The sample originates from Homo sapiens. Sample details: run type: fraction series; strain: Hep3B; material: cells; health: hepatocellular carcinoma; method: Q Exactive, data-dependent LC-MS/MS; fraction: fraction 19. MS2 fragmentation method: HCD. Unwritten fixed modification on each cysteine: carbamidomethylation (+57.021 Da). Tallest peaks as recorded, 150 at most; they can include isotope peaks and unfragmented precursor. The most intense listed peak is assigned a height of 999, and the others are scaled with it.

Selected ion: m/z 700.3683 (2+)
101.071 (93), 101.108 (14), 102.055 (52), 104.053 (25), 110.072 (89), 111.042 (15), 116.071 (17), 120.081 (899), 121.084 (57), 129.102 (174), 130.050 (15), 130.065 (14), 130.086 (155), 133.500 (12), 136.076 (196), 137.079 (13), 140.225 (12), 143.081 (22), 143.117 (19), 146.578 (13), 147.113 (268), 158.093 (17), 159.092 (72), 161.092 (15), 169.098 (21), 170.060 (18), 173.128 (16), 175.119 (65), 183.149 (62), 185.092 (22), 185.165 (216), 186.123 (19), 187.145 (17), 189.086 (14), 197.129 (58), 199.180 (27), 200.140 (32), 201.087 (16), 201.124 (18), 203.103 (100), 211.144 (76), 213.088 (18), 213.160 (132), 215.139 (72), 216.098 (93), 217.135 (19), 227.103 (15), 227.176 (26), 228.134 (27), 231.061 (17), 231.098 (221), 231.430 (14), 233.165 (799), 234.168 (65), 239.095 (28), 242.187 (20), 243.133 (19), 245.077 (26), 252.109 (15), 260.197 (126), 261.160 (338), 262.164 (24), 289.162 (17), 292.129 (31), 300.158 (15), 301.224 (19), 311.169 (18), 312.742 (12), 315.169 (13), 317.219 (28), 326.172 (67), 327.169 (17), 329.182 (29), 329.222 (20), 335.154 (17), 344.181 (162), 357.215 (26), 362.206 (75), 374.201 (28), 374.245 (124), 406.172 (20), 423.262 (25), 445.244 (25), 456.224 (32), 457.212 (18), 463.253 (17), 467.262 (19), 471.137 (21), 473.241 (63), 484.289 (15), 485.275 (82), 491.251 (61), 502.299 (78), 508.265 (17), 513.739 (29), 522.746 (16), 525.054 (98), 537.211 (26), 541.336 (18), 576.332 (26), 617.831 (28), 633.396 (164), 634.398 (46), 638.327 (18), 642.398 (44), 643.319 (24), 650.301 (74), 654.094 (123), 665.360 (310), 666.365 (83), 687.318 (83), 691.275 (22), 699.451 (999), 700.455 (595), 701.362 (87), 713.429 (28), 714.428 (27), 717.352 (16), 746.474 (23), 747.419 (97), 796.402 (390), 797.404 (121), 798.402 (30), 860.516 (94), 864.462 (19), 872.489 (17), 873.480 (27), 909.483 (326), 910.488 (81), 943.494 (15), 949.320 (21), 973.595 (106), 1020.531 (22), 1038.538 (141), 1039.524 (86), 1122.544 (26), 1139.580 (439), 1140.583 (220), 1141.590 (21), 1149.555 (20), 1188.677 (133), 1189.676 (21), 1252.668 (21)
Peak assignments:
147.11: y1 +K
260.20: y2 +L
374.25: y3 +N
502.30: y4 +Q
665.36: y5 +Y
796.40: y6 +M
909.48: y7 +L
1038.54: y8 +E
1139.58: y9 +T
1252.67: y10 +L
261.16: b2 +FL
362.21: b3 +T
491.25: b4 +E
129.10: y1-18
130.09: y1-17
242.19: y2-18
357.22: y3-17
484.29: y4-18
485.28: y4-17
1020.53: y8-18
617.83: y10-18^2
473.24: b4-18
1122.54: b9-18
233.17: a2
463.25: a4
187.15: internal-LT-28
197.13: internal-LT-18
200.14: internal-NL-28
203.10: internal-TE-28
213.09: internal-TE-18
215.14: internal-LT
228.13: internal-NL
231.10: internal-TE
243.13: internal-EL
292.13: internal-YQ
326.17: internal-LTE-18
344.18: internal-LTE
406.17: internal-YQN
537.21: internal-MYQN
101.07: imm Q
101.11: imm K
102.06: imm E
104.05: imm M
120.08: imm F
136.08: imm Y
121.08: imm F iso1
137.08: imm Y iso1
234.17: a2 iso1
262.16: b2 iso1
666.37: y5 iso1
797.40: y6 iso1
798.40: y6 iso2
910.49: y7 iso1
1140.58: y9 iso1
1141.59: y9 iso2
Suggested sequence: FLTELMYQNLK
Posterior probability: 0.99
Could also be: nothing close
PTMs: none | Chemical formula: C65H102N14O18S | Calculated mass: 1398.7217 Da | Protein match: Isoleucine--tRNA ligase, cytoplasmic (IARS1, P41252) | Taxon: Homo sapiens | Measured neutral mass: 1398.722 Da